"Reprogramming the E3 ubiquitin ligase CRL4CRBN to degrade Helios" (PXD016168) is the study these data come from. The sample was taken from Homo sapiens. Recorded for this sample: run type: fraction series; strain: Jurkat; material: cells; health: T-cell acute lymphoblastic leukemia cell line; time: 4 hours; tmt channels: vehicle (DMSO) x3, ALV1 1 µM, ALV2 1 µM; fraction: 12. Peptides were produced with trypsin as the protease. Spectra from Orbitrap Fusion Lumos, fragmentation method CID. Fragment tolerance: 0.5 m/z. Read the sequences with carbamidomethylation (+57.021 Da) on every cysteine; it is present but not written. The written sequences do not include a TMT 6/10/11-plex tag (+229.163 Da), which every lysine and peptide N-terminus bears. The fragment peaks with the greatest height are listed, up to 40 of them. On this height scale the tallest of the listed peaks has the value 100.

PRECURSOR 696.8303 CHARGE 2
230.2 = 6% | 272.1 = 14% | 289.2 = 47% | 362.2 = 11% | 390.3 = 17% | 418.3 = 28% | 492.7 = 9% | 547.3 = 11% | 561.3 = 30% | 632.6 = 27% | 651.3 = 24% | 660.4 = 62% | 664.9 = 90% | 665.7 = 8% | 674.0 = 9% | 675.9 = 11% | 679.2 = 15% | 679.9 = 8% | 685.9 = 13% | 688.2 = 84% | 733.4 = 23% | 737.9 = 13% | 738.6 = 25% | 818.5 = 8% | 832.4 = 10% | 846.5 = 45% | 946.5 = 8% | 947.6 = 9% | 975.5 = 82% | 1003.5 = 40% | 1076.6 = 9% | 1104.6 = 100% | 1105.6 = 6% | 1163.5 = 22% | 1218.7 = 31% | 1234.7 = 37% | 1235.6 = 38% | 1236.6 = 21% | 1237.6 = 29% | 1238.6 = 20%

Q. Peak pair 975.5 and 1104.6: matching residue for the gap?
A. The spacing comes out at 129.1. That corresponds to glutamate (E), residue mass 129.0.

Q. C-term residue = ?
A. R = arginine.

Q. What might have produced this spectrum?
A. CGNVWEENR
Estimated confidence: 99%
Could also be: none

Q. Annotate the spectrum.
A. 272.1 y2-NH3; 289.2 y2; 362.2 a1; 390.3 b1; 418.3 y3; 547.3 y4; 561.3 b3; 660.4 b4; 688.2 parent-H2O^2; 733.4 y5; 818.5 a5; 832.4 y6; 846.5 b5; 946.5 y7; 975.5 b6; 1003.5 y8; 1076.6 a7; 1104.6 b7; 1105.6 b7 iso1; 1218.7 b8

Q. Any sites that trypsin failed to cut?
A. No.